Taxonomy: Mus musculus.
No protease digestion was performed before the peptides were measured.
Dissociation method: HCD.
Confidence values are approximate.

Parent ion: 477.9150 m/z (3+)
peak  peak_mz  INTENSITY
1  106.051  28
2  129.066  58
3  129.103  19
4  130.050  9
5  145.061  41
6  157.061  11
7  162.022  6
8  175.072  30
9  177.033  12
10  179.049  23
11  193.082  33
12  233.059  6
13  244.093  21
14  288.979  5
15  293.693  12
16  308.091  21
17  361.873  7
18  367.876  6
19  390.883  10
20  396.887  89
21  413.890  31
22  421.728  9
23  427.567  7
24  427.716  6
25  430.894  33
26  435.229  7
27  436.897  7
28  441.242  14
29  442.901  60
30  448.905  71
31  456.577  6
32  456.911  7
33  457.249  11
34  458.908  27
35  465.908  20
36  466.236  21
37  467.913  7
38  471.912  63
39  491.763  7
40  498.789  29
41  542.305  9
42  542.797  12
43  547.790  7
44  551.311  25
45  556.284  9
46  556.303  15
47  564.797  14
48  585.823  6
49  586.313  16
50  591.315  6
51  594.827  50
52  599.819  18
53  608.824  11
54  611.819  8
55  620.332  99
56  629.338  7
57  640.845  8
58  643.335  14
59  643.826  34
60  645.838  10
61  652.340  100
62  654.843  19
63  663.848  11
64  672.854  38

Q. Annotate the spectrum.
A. 652.340: y11^2 | 620.332: b11^2 | 396.887: y10^3 | 471.912: p-H2O^3 | 129.066: b2 | 594.827: y10^2 | 643.826: y11-NH3^2 | 193.082: y2 | 175.072: y2-H2O | 106.051: y1 | 458.908: y12^3 | 551.311: y9^2 | 244.093: b3 | 654.843: b12-H2O^2 | 586.313: y10-NH3^2 | 643.335: y11-H2O^2 | 542.797: y9-NH3^2 | 663.848: b12^2 | 542.305: y9-H2O^2 | 556.284: b10^2 | 611.819: b11-NH3^2 | 491.763: b9^2 | 435.229: y11^3 | 427.716: b8^2 | 585.823: y10-H2O^2

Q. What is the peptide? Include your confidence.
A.
1. GADSPRNRKEKSS, confident, 99%